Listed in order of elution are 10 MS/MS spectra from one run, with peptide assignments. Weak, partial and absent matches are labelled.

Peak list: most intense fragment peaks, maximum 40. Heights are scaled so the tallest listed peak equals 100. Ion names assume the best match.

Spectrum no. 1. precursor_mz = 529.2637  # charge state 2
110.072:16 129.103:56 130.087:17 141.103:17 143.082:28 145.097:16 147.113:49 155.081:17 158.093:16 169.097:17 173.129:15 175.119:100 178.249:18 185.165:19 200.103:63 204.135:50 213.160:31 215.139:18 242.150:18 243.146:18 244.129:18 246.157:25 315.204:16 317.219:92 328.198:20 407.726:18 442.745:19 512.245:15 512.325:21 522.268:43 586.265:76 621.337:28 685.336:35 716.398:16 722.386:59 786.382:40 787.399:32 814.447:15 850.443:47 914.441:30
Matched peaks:
b2	143.08
y1-NH3	158.09
y1	175.12
b3	200.10
y4-CH4SO	522.27
y4	586.27
y5-CH4SO	621.34
y5	685.34
y6-CH4SO	722.39
y6	786.38
y8-CH4SO	850.44
y8	914.44
Hits:
1) AAGATVYM(+15.99)TR as its M+1 isotope, probability 99%

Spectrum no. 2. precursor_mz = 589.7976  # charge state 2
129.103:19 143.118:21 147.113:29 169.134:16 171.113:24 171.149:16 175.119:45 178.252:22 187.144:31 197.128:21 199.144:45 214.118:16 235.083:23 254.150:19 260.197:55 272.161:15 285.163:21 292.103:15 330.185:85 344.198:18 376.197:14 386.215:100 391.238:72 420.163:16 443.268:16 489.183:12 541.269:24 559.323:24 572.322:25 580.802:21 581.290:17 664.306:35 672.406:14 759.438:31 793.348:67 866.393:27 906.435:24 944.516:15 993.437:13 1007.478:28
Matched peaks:
y1	175.12
b2	235.08
b3	292.10
b4	420.16
b5-H2O	489.18
y5	559.32
p-H2O++	580.80
p-NH3++	581.29
y6	672.41
y7	759.44
y9	944.52
Hits:
1) HD(-18.01)GQSLAEIAR, probability 90%
Probably mixed in: VATIEYDPNR, charge 2, m/z 589.30; its peaks: b2 171.11, b3 272.16, y3 386.22, y5 664.31, y6 793.35, y7 906.44, y8 1007.48

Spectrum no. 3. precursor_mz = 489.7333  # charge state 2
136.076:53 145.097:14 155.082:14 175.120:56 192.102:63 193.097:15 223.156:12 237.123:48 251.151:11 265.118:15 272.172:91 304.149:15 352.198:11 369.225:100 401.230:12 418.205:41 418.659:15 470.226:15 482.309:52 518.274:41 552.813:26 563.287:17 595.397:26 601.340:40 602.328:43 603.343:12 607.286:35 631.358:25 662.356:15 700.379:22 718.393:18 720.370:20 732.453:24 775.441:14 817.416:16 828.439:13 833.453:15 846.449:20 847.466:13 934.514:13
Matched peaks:
immonium Y	136.08
a2	193.10
Hits:
1) GYFVYDSK, probability 50%

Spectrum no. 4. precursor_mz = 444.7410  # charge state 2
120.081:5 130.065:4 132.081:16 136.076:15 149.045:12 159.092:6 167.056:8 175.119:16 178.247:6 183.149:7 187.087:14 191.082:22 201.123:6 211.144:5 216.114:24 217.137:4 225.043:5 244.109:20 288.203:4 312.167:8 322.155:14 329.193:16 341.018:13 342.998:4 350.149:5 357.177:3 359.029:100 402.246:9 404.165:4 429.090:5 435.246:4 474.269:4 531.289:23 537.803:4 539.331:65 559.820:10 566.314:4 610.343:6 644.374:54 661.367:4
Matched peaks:
immonium W	159.09
y1	175.12
a2	216.11
b2	244.11
y2	288.20
internal LEN	357.18
y3	402.25
y4	531.29
y5	644.37
Hits:
1) GWLENIR as its M+1 isotope, probability 95%

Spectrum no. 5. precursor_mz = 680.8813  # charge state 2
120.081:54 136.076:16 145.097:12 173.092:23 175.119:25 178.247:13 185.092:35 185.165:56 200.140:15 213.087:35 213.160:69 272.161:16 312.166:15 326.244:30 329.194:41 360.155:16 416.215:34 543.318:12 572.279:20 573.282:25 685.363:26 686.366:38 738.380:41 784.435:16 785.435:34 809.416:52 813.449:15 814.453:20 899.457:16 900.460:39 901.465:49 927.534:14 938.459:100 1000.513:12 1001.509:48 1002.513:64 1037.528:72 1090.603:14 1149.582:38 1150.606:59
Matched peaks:
immonium Y	136.08
a2	145.10
b2	173.09
b3	272.16
y4	416.22
y8	813.45
b9-H2O	927.53
Hits:
1) TAVYLAVLNPGDK, probability 45%

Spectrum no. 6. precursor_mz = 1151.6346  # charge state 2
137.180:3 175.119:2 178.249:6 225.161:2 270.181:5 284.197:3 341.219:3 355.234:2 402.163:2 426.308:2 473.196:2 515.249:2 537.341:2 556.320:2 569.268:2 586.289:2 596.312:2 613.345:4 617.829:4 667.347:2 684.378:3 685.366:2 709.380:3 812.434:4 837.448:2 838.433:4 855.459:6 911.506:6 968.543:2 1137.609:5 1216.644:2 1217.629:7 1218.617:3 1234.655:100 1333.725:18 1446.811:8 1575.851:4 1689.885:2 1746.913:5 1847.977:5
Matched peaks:
y1	175.12
b3	270.18
internal GIL	284.20
internal GILA	355.23
internal TGNE	402.16
b6-H2O	537.34
y5	556.32
y6-NH3	596.31
y6	613.35
y12++	617.83
y7-NH3	667.35
y7	684.38
b8-NH3	709.38
y8	812.43
b9-H2O	837.45
b9-NH3	838.43
b9	855.46
y9	911.51
b10	968.54
y11	1137.61
y12-H2O	1216.64
y12-NH3	1217.63
y12	1234.66
y13	1333.73
y14	1446.81
y15	1575.85
y16	1689.89
y17	1746.91
y18	1847.98
Hits:
1) VGILATGNEIVPPEVQAGPGQVR as its M+1 isotope, probability 98%

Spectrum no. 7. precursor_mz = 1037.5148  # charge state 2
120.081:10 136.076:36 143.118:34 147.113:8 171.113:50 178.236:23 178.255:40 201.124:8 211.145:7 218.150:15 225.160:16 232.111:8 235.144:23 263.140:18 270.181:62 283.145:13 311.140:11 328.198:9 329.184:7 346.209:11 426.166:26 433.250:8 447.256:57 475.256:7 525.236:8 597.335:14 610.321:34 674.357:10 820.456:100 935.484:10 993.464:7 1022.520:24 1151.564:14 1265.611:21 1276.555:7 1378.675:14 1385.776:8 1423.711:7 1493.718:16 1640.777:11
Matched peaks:
immonium F	120.08
immonium Y	136.08
a2	143.12
y1	147.11
b2	171.11
y2-NH3	201.12
internal PL	211.15
y2	218.15
internal VY-CO	235.14
internal VY	263.14
b3	270.18
internal YF-CO	283.15
internal YF	311.14
y3-H2O	328.20
y3-NH3	329.18
y3	346.21
internal YFD	426.17
b4	433.25
y4	447.26
internal PLYT	475.26
internal VYFD	525.24
y5	610.32
internal PLYTQA	674.36
y7	820.46
y8	935.48
y9	1022.52
y10	1151.56
y11	1265.61
y12	1378.68
y13	1493.72
y14	1640.78
Hits:
1) AVVYFDLNESDPLYTQAK as its M+1 isotope, probability 99%

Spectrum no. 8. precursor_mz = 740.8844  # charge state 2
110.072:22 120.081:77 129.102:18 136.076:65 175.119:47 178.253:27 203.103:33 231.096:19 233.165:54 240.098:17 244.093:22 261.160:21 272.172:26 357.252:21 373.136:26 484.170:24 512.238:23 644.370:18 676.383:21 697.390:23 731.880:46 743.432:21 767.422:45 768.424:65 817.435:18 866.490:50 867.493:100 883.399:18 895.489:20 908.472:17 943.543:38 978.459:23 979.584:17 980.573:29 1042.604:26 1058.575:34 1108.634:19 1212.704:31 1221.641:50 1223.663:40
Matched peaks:
immonium F	120.08
y1	175.12
b2-H2O	240.10
b3	373.14
b4-NH3	484.17
y6	767.42
y6 isotope	768.42
y7	866.49
y7 isotope	867.49
Hits:
1) QEDQIVAFVFQR as its M+1 isotope, probability 80%
2) QEDQ(+0.98)IVAFVFQR, probability 10%

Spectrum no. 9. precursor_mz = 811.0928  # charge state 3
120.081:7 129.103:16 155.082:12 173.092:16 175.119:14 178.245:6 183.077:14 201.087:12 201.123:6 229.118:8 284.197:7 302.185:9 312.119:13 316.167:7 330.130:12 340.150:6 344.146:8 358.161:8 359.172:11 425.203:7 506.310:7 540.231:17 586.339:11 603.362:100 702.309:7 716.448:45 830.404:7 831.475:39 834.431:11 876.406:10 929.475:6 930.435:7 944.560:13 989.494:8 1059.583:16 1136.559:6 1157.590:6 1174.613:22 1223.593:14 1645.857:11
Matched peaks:
immonium F	120.08
a2	173.09
y1	175.12
b2-H2O	183.08
b2	201.09
internal LD-CO	201.12
internal LD	229.12
y5++	302.19
b3-H2O	312.12
internal PAF	316.17
b3	330.13
internal ELD-H2O	340.15
internal IDD	344.15
internal ELD	358.16
internal PFN	359.17
b4-H2O	425.20
y4	506.31
b5-H2O	540.23
y5-NH3	586.34
y5	603.36
internal PFNIDD	702.31
y6	716.45
y7	831.48
y8	944.56
b18-H2O++	989.49
y9	1059.58
y10-NH3	1157.59
y10	1174.61
y14	1645.86
Hits:
1) EAELDVKPFNIDDLDIPAFLR as its M+1 isotope, probability 99%

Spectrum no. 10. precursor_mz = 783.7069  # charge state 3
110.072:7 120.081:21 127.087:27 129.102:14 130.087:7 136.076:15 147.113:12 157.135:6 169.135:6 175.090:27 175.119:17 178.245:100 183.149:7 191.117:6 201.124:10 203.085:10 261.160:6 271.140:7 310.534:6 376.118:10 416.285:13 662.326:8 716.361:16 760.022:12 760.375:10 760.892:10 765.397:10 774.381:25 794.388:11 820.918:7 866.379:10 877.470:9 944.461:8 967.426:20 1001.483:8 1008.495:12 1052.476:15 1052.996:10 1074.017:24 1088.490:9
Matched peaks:
immonium F	120.08
y1-H2O	129.10
y1-NH3	130.09
y1	147.11
a2	175.09
b2	203.09
internal MED	376.12
y4	416.29
y21+++	760.02
y16-H2O++	820.92
y19++	1008.50
y20++	1074.02
Hits:
1) AMMEDIAILTGGTFLSEDLGVK plus a calcium ion in place of two protons (+37.947 Da), site not determined, probability 40%

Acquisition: Sample source (organism): Moorella thermoacetica ATCC 39073. Recorded for this sample: strain: ATCC 39073. The protease here was trypsin. Spectra were recorded on Orbitrap Fusion Lumos using HCD fragmentation.